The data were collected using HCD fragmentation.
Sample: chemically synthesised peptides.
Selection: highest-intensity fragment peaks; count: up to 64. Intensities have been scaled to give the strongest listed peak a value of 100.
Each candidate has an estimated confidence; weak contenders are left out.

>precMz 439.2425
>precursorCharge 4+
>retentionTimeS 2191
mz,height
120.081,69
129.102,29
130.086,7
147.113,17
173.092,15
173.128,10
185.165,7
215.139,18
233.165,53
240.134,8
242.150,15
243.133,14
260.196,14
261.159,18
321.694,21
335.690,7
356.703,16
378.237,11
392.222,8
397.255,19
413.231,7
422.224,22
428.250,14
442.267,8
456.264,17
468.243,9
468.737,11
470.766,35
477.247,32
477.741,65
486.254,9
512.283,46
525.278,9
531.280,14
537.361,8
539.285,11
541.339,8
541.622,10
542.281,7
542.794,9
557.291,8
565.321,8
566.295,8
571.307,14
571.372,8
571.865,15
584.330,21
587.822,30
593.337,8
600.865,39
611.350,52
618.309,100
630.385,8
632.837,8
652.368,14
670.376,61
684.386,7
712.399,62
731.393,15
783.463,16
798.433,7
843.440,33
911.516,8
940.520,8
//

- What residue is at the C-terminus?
  Lysine, written K.

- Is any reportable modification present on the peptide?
  No, nothing to report.

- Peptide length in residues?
  15 residues long.

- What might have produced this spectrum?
  LEKAEVLQMTVDHLK (secure)

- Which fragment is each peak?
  {"y8-NH3++": 477.74, "y6": 712.40, "b6": 670.38, "y5": 611.35, "y4": 512.28, "y7": 843.44, "y8-H2O++": 477.25, "y1-H2O": 129.10, "y7++": 422.22, "y3": 397.26, "a2": 215.14, "y1": 147.11, "b8++": 456.26, "b7": 783.46, "y6++": 356.70, "LQ internal": 242.15, "y2": 260.20, "KAEV internal": 428.25, "b2": 243.13, "b6-H2O": 652.37, "b5": 571.31, "y9++": 542.79, "y8++": 486.25, "b8": 911.52, "b4": 442.27, "y5-H2O": 593.34, "b6++": 335.69, "y1-NH3": 130.09}

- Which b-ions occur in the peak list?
  b2, b4, b5, b6, b7 and b8.